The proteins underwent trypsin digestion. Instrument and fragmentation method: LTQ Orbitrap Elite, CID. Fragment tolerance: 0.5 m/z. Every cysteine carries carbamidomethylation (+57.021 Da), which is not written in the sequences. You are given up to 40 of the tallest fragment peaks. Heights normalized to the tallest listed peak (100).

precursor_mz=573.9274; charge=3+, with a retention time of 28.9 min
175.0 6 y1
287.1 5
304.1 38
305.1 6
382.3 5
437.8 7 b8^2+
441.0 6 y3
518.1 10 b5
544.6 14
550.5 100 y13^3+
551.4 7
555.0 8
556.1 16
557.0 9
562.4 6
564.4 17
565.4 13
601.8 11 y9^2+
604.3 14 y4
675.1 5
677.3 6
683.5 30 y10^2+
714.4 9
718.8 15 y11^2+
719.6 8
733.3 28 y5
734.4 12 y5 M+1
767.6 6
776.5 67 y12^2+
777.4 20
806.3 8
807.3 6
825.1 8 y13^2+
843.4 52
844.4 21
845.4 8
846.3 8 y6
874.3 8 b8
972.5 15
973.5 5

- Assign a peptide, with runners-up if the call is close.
  APDAYNNQIEYEHR
Estimated confidence: very high, 99%

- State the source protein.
  Methylcytosine dioxygenase TET2 (TET2, Q6N021), residues 1341 to 1354.